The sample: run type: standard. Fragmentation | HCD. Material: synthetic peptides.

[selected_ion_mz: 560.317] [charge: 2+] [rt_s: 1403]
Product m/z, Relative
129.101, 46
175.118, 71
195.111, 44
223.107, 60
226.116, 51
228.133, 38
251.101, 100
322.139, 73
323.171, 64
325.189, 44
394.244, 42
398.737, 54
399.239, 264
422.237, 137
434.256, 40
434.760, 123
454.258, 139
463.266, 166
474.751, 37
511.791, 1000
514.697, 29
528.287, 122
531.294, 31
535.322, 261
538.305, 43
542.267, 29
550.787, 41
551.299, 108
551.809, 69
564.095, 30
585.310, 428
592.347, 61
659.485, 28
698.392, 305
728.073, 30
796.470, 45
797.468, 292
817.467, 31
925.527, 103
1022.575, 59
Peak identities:
- y1 +R, 175.12
- y4 +PQQ, 528.29
- y5 +G, 585.31
- y6 +L, 698.39
- y7 +V, 797.47
- y7(2+), 399.24
- y8 +Q, 925.53
- y8(2+), 463.27
- y9 +P, 1022.58
- y9(2+), 511.79
- b2 +PP, 195.11
- b3 +Q, 323.17
- b4 +V, 422.24
- b5 +L, 535.32
- b6 +G, 592.35
- b8 +PQ, 817.47
- a4, 394.24
- p-17(2+), 551.81
- QV internal, 228.13
- PQV internal, 325.19
Sequences that fit:
#1 PPQVLGPQQR	0.99
Share of listed intensity explained: 76% | Bond coverage: 8 of 9 | Neutral mass: 1118.619 Da